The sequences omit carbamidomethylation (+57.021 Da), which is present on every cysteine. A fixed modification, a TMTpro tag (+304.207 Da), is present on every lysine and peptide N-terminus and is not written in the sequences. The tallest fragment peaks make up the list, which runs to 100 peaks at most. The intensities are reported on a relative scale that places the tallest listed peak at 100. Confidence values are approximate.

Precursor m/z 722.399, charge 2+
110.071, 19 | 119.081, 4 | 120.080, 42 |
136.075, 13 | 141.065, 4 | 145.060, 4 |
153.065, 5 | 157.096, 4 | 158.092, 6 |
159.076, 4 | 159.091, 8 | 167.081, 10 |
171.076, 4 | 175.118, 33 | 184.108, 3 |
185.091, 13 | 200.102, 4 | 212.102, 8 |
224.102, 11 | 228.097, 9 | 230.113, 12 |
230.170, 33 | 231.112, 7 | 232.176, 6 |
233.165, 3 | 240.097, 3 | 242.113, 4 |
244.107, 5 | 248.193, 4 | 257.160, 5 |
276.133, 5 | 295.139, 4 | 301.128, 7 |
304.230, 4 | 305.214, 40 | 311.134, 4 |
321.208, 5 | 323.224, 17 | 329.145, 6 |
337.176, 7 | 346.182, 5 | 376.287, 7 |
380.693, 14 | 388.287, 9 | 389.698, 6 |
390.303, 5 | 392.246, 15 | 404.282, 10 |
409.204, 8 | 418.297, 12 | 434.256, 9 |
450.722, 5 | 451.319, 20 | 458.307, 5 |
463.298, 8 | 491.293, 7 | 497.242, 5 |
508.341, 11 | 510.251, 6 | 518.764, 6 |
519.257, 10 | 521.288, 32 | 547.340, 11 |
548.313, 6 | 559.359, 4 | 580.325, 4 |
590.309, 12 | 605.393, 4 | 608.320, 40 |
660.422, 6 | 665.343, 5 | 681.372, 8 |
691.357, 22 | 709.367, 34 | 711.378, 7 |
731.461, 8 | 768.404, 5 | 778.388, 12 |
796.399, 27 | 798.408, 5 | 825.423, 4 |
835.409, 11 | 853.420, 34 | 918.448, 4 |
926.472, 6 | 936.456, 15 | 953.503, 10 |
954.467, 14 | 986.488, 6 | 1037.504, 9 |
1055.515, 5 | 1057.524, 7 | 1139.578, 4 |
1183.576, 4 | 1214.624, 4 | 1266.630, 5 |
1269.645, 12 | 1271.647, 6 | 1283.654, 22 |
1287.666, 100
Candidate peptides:
  WGYSSTAIVR: 90%
PTMs: only the fixed ones
Theoretical neutral mass: 1442.7843 Da
Matched intensity: 15%
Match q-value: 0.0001
From protein: Lysosomal alpha-glucosidase (Gaa, P70699)
Protein positions: 376-385
Organism: Mus musculus
Neutral mass: 1442.783 Da
Order not shown by the fragments: I8-V9
Explained peaks: 175.12 = y1+ | 458.31 = y4+ | 559.36 = y5+ | 953.50 = y9+ | 491.29 = b1+ | 548.31 = b2+ | 711.38 = b3+ | 798.41 = b4+ | 986.49 = b6+ | 1057.52 = b7+ | 158.09 = y1-NH3+ | 257.16 = y2-NH3+ | 463.30 = a1+ | 136.08 = imm(Y) | 159.09 = imm(W) | 305.21 = whole tag

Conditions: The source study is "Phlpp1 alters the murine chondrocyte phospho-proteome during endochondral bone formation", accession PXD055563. The sample was sourced from Mus musculus. The sample: material: chondrocytes; extract: total protein (unenriched); fraction: 12. Proteolysis: trypsin. The data come from Orbitrap Fusion Lumos.